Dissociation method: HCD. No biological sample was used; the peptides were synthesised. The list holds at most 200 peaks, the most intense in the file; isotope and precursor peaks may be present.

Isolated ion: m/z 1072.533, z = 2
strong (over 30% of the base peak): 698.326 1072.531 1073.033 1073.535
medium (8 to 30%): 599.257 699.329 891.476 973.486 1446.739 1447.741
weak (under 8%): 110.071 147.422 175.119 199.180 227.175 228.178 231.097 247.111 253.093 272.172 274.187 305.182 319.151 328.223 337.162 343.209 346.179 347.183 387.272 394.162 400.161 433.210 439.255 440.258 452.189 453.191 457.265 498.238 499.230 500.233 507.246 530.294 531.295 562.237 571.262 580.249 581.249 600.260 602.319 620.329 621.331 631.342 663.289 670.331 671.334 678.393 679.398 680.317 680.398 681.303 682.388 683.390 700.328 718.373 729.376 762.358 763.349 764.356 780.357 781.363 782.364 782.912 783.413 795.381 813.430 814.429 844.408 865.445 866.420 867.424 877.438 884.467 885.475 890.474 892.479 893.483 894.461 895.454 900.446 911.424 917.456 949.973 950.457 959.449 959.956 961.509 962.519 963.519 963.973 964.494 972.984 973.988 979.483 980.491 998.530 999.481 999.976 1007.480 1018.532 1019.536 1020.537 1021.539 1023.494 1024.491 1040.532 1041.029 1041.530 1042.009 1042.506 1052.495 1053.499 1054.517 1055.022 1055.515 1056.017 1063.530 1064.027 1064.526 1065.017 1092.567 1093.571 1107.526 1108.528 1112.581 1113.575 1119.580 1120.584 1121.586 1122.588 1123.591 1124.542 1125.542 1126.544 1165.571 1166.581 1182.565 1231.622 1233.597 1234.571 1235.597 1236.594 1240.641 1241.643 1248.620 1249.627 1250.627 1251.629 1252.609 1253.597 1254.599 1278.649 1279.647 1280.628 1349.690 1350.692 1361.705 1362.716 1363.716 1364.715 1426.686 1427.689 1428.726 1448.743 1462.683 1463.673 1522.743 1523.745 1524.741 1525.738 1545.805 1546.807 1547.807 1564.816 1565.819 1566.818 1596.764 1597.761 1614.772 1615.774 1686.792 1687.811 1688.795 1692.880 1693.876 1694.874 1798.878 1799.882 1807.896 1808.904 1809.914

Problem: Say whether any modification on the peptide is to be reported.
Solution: No, none to report.

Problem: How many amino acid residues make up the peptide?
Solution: Its length is 19 residues.

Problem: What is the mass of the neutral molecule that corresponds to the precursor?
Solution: It comes to 2143.051 Da, via (m/z − 1.00728) × 2.

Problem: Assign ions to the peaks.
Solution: Imm-H (110.071) | HD internal (253.093) | y3 (305.182) | b3-H2O (319.151) | b3 (337.162) | HDF internal (400.161) | FSTP internal (433.210) | b4 (452.189) | b4 M+1 (453.191) | HDFV internal (499.230) | HDFV internal M+1 (500.233) | y5 (530.294) | y5 M+1 (531.295) | a5 (571.262) | b5 (599.257) | b5 M+1 (600.260) | y6 (631.342) | a6 (670.331) | a6 M+1 (671.334) | b6-H2O (680.317) | b6-NH3 (681.303) | b6 (698.326) | b6 M+1 (699.329) | b6 M+2 (700.328) | y7 (718.373) | PAWLNF internal (729.376) | b7 (795.381) | y8 (865.445) | b8 (866.420) | b8 M+1 (867.424) | y16-H2O 2+ (895.454) | y17 2+ (972.984) | y17 2+ M+1 (973.486) | y17 2+ M+2 (973.988) | y9 (979.483) | y9 M+1 (980.491) | b18 2+ (999.481) | b18 2+ M+1 (999.976) | b9 (1052.495) | b9 M+1 (1053.499) | p-H2O 2+ (1063.530) | p-H2O 2+ M+1 (1064.027) | p-H2O 2+ M+2 (1064.526) | p 2+ (1072.531) | p 2+ M+1 (1073.033) | p 2+ M+2 (1073.535) | y10 (1092.567) | y10 M+1 (1093.571) | b10 (1165.571) | b10 M+1 (1166.581) | y11 (1278.649) | y11 M+1 (1279.647) | y12 (1349.690) | y12 M+1 (1350.692) | b12 (1426.686) | b12 M+1 (1427.689) | y13-H2O (1428.726) | y13 (1446.739) | y13 M+1 (1447.741) | y13 M+2 (1448.743) | y14 (1545.805) | y14 M+1 (1546.807) | y14 M+2 (1547.807) | b14-H2O (1596.764) | b14-H2O M+1 (1597.761) | b14 (1614.772) | b14 M+1 (1615.774) | y15 (1692.880) | y15 M+1 (1693.876) | y15 M+2 (1694.874) | y16 (1807.896) | y16 M+1 (1808.904) | y16 M+2 (1809.914)

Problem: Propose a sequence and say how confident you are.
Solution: AQHDFVPAWLNFSTPQSAK
Posterior probability: 99%
Other contenders: none